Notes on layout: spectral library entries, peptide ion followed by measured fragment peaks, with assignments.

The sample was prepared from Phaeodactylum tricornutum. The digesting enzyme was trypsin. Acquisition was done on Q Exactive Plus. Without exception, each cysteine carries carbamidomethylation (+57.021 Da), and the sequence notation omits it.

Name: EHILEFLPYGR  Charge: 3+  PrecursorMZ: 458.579
492.255|1000 y4
120.081|446 imm. F
267.108|320 b2
380.192|300 b3
395.202|286 y3
246.631|265 y4++
622.317|199 b5
175.118|197 y1
233.127|175 int. PY-CO
249.097|169 b2-H2O
656.313|139
769.386|120 b6
232.140|113 y2
136.075|112 imm. Y
362.181|112 b3-H2O
129.102|102
110.071|87 imm. H
147.112|83
261.122|75 int. PY
158.092|70 y1-NH3
130.086|69
655.318|67
378.176|55 y3-NH3
604.306|55 b5-H2O
741.395|55 a6
474.243|51 y4-H2O
475.233|51 y4-NH3
215.113|50 y2-NH3
628.315|49
102.055|49 a1
335.170|45
173.128|44
251.149|41 int. HI
260.197|39
605.330|39
221.105|37
115.086|35
223.155|32 int. HI-CO
431.235|31
199.180|30 int. IL-CO
227.175|29 int. IL
172.108|29
534.268|28
594.325|28 a5
392.227|27
516.311|27
631.337|26
112.087|26 imm. R-NH3
318.144|25 int. PYG
215.138|25 int. LE-CO
544.314|25
334.185|25
509.235|24
201.123|23
432.229|23
187.143|23
521.270|22
143.117|21
414.175|21
527.262|21
447.268|20
526.279|20
465.280|20
243.133|20 int. LE
Reliability: 99%

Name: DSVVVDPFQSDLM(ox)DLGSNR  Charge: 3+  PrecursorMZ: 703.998
284.123|1000 b3-H2O
177.101|771
302.134|729 b3
433.213|677 y4
971.486|522
546.296|475 y5
661.320|425 y6
1059.495|421 y10-CH4SO
175.118|405 y1
373.184|377 int. PFQ
1123.500|373 y10
217.133|372
761.349|360
744.356|333 y7-CH4SO
401.201|331 b4
183.149|330
382.217|310
205.096|288
483.264|279
646.324|273
709.430|258
808.356|257 y7
352.198|256
203.065|251 b2
201.122|247
159.091|228
326.170|224
207.112|222
857.442|203 y8-CH4SO
1060.513|201
147.112|200
229.118|196
279.097|196
504.253|191
215.138|191
376.189|190 y3
245.127|187
1251.553|183 y11
874.449|173
213.086|169
199.143|168
211.143|166
239.113|166
173.128|165
157.133|162
233.164|162
1234.542|162 y11-NH3
171.149|159
596.347|157
466.237|155
175.070|152 a2
579.318|150
465.280|149
575.296|149
185.055|146 b2-H2O
251.149|145
228.133|145
882.462|142
861.428|142
488.214|139 int. DPFQ
312.155|139 int. VDP
360.153|137 int. DPF
692.407|135
183.112|134
Reliability: 99%

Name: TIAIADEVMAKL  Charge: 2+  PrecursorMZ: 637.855
187.144|1000 a2
315.092|880
329.192|564
733.360|542
428.176|457
215.138|401 b2
662.323|314
129.102|222
286.175|214 b3
120.081|191
312.165|184
846.446|183
400.181|161
298.066|157
102.055|137 imm. E
1060.567|110 y10
287.098|110
157.133|104
136.075|99
101.071|93
876.447|92 y8
260.196|92 y2
143.117|82
541.259|75
175.119|72
185.128|69
462.275|67 y4
415.179|59 int. ADEV
200.139|58
617.261|54
458.237|54
331.233|49 y3
186.051|48
546.221|48
215.114|47
605.304|46
344.145|44 int. DEV
599.307|42
270.071|37
989.527|37 y9
500.239|35
147.112|35
104.053|33 imm. M
486.218|31
690.384|30 y6
110.071|28
242.150|28
99.484|27
115.086|27
199.180|27
371.193|25 int. AIAD
142.122|25
201.123|25
805.417|24 y7
561.343|24 y5
268.165|23 b3-H2O
187.071|23
158.056|22
331.180|22 int. MAK
959.526|21
410.167|21
528.271|21
300.155|20 int. IAD
185.165|20
Reliability: 99%